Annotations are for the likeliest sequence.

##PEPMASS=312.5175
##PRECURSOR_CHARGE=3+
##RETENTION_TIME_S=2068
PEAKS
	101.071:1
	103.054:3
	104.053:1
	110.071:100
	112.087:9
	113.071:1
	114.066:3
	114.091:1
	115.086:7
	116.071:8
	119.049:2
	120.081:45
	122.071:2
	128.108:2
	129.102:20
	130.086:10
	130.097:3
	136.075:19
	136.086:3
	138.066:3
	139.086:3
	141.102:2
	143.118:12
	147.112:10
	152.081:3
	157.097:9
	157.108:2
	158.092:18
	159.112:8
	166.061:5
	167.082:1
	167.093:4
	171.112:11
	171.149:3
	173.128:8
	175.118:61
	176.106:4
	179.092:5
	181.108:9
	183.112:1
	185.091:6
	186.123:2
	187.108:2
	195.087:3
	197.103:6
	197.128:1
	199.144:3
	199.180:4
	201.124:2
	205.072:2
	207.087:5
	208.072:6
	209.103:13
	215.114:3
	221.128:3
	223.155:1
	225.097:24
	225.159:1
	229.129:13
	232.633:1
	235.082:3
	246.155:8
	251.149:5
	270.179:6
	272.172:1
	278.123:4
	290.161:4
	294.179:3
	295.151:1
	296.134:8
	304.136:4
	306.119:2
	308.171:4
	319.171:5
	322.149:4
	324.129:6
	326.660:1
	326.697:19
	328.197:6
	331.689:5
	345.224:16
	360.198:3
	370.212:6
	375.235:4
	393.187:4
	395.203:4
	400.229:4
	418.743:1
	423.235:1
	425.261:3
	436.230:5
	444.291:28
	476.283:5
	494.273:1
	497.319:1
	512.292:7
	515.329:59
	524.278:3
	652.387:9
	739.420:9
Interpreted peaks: immonium H at 110.071, immonium R-NH3 at 112.087, internal AV-CO at 143.118, internal PS-CO at 157.097, y_1-H2O at 157.108, y_1-NH3 at 158.092, internal PS-H2O at 167.082, internal AV at 171.112, internal VV-CO at 171.149, y_1 at 175.118, internal HA-CO at 181.108, internal PS at 185.091, internal SH-CO at 197.103, b_2 at 197.128, internal VV at 199.144, internal SH-H2O at 207.087, internal HA at 209.103, internal SH at 225.097, y_2-NH3 at 229.129, y_2 at 246.155, internal AVV at 270.179, internal SHA-H2O at 278.123, internal SHA at 296.134, internal HAV at 308.171, internal PSH at 322.149, y_6++ at 326.697, y_3-NH3 at 328.197, y_3 at 345.224, y_7++ at 370.212, internal PSHA at 393.187, internal SHAV at 395.203, y_8++ at 418.743, y_4 at 444.291, y_5 at 515.329, y_6 at 652.387, y_7 at 739.420
Top candidate: VPSHAVVAR
Match confidence: firm
Elemental formula: C41H70N14O11
Monoisotopic mass: 934.5348 Da
Precursor mass error: -4.5 ppm
Cleavages seen: 8 of 8
Precursor neutral mass: 934.531 Da

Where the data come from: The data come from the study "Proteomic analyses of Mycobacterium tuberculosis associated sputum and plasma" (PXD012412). The study covers Mycobacterium tuberculosis and Homo sapiens. Sample details: extract: FASP tryptic digest. The sample was digested using trypsin. Measured on Q Exactive (HCD).